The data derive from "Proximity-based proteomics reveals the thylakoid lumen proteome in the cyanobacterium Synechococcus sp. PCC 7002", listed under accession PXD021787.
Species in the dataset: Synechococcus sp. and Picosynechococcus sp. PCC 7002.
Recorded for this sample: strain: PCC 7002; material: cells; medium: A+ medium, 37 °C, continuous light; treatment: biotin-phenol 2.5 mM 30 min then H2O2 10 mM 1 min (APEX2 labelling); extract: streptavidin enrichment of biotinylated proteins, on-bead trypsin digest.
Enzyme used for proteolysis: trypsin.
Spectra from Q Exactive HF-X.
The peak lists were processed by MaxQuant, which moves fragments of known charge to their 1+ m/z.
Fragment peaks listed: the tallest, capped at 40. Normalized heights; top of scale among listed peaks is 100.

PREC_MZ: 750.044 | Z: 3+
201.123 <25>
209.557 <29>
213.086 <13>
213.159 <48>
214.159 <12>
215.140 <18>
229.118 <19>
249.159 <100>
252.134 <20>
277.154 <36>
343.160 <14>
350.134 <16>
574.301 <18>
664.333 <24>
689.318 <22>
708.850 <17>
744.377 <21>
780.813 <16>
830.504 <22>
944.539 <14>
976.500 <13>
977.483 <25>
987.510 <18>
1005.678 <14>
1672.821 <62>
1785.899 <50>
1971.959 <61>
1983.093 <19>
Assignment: LYADLNAAGVETILDDRNER 90%
PTMs: none; Elemental formula: C95H154N28O35; Theoretical neutral mass: 2247.1131 Da; Intensity explained: 66%; Bonds covered: 7 of 19; Order not shown by the fragments: L1-Y2, A3-D4, N6-A7, G9-D15, R17-R20
Peak assignments: 574.301 is y(4) | 689.318 is y(5) | 708.850 is y(12)^2 | 744.377 is y(13)^2 | 1672.821 is y(15) | 1785.899 is y(16) | 1971.959 is y(18) | 277.154 is b(2) | 977.483 is y(18)-H2O^2 | 249.159 is a(2) | 201.123 is internal DL-CO | 215.140 is internal TI | 229.118 is internal DL | 343.160 is internal DLN | 350.134 is internal YAD